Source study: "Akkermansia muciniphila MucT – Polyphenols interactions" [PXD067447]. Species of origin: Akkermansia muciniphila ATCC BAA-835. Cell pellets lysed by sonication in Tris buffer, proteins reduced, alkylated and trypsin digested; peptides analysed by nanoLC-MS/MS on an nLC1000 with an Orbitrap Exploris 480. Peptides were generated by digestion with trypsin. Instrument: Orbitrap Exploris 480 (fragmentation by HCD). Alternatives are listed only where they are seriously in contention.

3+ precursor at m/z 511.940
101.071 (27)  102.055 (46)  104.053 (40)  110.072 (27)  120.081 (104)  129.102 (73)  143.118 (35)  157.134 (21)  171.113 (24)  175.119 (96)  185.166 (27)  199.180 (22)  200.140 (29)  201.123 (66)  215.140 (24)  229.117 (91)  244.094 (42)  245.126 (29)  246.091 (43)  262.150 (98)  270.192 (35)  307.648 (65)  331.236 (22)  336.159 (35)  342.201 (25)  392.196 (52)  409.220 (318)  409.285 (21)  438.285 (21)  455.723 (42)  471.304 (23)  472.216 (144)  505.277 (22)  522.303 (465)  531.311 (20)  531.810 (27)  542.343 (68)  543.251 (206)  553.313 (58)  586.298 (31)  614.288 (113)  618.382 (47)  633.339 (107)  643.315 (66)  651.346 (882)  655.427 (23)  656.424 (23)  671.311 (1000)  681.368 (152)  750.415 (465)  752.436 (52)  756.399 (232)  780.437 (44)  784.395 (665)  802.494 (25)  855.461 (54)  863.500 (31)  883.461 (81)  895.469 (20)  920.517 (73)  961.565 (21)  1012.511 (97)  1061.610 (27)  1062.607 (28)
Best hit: RAEDAAGLVELFSR
Assignment confidence: 0.99
Mods: none; Elemental formula: C66H108N20O22; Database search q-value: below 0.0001; Protein match: Glutamyl-tRNA(Gln) amidotransferase subunit A (gatA, B2UMP4); Location: 324-337; Organism: Akkermansia muciniphila; Observed mass: 1532.798 Da; Residues the ladder does not order: R1-D4
Interpreted peaks: 102.055 is imm. E; 120.081 is imm. F; 143.118 is internal GL-CO; 171.113 is internal GL; 175.119 is y1; 201.123 is internal VE-CO; 229.117 is internal VE; 245.126 is y2-NH3; 262.150 is y2; 307.648 is b6++; 336.159 is b7++; 342.201 is internal LVE; 392.196 is y3-NH3; 409.220 is y3; 472.216 is b4; 505.277 is y4-NH3; 522.303 is y4; 543.251 is b5; 586.298 is a6; 614.288 is b6; 633.339 is y5-H2O; 643.315 is a7; 651.346 is y5; 671.311 is b7; 750.415 is y6; 756.399 is a8; 784.395 is b8; 863.500 is y7; 883.461 is b9; 920.517 is y8; 1012.511 is b10
Further peaks fit a co-eluting peptide: MNIITSAFLAARPK (3+, m/z 511.63): 246.091 is b2; 471.304 is y4; 542.343 is y5; 655.427 is y6; 802.494 is y7; 1061.610 is y10